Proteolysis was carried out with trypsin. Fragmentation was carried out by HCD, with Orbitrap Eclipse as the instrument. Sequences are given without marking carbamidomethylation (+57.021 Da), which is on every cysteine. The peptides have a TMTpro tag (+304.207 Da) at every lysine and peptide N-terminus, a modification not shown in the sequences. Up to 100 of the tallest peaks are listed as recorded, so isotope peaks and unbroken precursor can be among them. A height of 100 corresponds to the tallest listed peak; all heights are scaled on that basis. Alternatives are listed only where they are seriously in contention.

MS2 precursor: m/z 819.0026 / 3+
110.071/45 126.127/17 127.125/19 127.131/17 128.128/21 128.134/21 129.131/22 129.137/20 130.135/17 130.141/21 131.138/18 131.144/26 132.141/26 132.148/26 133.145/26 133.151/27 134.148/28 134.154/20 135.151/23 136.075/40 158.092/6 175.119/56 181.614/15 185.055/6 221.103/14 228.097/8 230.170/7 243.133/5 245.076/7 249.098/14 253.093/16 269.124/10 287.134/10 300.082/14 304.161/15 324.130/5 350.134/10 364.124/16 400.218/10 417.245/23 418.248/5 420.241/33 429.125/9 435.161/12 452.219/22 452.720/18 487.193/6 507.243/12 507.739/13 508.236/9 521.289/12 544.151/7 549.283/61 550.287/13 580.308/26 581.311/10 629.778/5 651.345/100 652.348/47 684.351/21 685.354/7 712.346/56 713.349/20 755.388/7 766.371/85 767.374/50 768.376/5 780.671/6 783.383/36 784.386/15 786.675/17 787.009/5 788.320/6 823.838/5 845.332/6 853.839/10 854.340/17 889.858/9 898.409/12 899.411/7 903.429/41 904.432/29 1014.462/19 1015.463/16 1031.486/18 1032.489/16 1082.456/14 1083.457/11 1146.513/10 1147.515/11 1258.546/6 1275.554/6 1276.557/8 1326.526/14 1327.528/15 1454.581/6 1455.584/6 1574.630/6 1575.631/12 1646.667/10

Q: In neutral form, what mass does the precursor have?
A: 2453.986 Da, i.e. (m/z − 1.00728) × 3.

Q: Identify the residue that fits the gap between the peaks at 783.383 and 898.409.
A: Spacing 115.026 -> aspartate (D), residue mass 115.027.

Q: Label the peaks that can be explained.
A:
m/z 175.119: y1
m/z 304.161: y2
m/z 417.245: y3
m/z 580.308: y4
m/z 651.345: y5
m/z 766.371: y6
m/z 903.429: y7
m/z 452.219: y7^2
m/z 1031.486: y8
m/z 1146.513: y9
m/z 1275.554: y10
m/z 420.241: b1
m/z 549.283: b2
m/z 712.346: b3
m/z 783.383: b4
m/z 898.409: b5
m/z 158.092: y1-NH3
m/z 287.134: y2-NH3
m/z 400.218: y3-NH3
m/z 1014.462: y8-NH3
m/z 507.243: y8-H2O^2
m/z 507.739: y8-NH3^2
m/z 1574.630: y13-H3PO4
m/z 1082.456: b7-H3PO4
m/z 1326.526: b9-H3PO4
m/z 1454.581: b10-H3PO4
m/z 853.839: b12-H3PO4^2
m/z 521.289: a2
m/z 684.351: a3
m/z 755.388: a4
m/z 243.133: internal LE
m/z 245.076: internal DE
m/z 253.093: internal HD
m/z 324.130: internal HDA
m/z 350.134: internal YAD
m/z 487.193: internal HDAY
m/z 110.071: H immonium
m/z 136.075: Y immonium
m/z 126.127: reporter ion
m/z 127.125: reporter ion
m/z 127.131: reporter ion
m/z 128.128: reporter ion
m/z 128.134: reporter ion
m/z 129.131: reporter ion
m/z 129.137: reporter ion
m/z 130.135: reporter ion
m/z 130.141: reporter ion
m/z 131.138: reporter ion
m/z 131.144: reporter ion
m/z 132.141: reporter ion
m/z 132.148: reporter ion
m/z 133.145: reporter ion
m/z 133.151: reporter ion
m/z 134.148: reporter ion
m/z 134.154: reporter ion
m/z 135.151: reporter ion
m/z 418.248: y3 13C
m/z 452.720: y7^2 13C
m/z 508.236: y8-NH3^2 13C
m/z 550.287: b2 13C
m/z 581.311: y4 13C
m/z 652.348: y5 13C
m/z 685.354: a3 13C
m/z 713.349: b3 13C
m/z 767.374: y6 13C
m/z 768.376: y6 13C2
m/z 784.386: b4 13C
m/z 854.340: b12-H3PO4^2 13C
m/z 899.411: b5 13C
m/z 904.432: y7 13C
m/z 1015.463: y8-NH3 13C
m/z 1032.489: y8 13C
m/z 1083.457: b7-H3PO4 13C
m/z 1147.515: y9 13C
m/z 1276.557: y10 13C
m/z 1327.528: b9-H3PO4 13C
m/z 1455.584: b10-H3PO4 13C
m/z 1575.631: y13-H3PO4 13C

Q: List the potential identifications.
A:
1. DEYADS[Phospho]DEDQHDAYLER (99%)

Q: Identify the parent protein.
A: FACT complex subunit SSRP1 (SSRP1, Q08945), residues 439 to 455.

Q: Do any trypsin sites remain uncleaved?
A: The peptide contains none.